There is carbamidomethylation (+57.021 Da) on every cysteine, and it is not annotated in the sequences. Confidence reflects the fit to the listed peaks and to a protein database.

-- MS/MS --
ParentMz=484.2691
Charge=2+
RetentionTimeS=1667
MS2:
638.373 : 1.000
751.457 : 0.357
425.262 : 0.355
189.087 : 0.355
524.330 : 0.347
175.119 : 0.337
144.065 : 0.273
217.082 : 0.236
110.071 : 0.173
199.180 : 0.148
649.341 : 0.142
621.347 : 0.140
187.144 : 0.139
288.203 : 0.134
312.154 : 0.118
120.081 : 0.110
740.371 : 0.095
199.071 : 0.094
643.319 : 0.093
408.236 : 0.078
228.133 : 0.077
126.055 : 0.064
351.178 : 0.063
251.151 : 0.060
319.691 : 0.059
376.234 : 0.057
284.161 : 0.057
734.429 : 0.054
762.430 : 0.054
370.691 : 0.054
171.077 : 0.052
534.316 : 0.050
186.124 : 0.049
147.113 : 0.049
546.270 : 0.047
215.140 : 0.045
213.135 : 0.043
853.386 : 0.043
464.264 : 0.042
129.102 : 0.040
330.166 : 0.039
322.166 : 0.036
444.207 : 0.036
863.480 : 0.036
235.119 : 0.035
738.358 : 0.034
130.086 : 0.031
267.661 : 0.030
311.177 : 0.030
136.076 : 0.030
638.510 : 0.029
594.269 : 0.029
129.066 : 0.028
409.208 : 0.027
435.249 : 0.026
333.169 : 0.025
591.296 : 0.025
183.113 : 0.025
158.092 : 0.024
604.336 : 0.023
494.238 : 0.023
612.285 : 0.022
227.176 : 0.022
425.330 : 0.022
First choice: DTINVHLR (99%)
Modifications: none
Molecular formula: C41H70N14O13
Precursor error: -1.1 ppm
Cleavages seen: 6 of 7
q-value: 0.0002
Species: Homo sapiens
Measured neutral mass: 966.524 Da
Peptide ends: one end was not made by the enzyme
Ion assignments:
175.119 y1 +R
288.203 y2 +L
425.262 y3 +H
524.330 y4 +V
638.373 y5 +N
319.691 y5^2
751.457 y6 +I
376.234 y6^2
217.082 b2 +DT
330.166 b3 +I
444.207 b4 +N
158.092 y1-NH3
408.236 y3-NH3
621.347 y5-NH3
311.177 y5-NH3^2
734.429 y6-NH3
199.071 b2-H2O
312.154 b3-H2O
189.087 a2
187.144 internal TI-CO
215.140 internal TI
228.133 internal IN
251.151 internal HL
351.178 internal NVH
464.264 internal INVH
110.071 immonium H

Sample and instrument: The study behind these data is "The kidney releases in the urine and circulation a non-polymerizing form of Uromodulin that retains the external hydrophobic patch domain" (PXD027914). Biological source: Homo sapiens. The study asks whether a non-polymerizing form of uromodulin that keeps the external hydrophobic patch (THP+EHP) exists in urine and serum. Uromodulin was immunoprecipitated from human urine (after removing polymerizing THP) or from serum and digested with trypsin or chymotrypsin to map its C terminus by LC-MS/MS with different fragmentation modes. The sample: material: urine; method: Orbitrap Exploris 480, FAIMS 3 compensation voltages, 180 min gradient. Enzyme used for proteolysis: trypsin. Frag. method: HCD.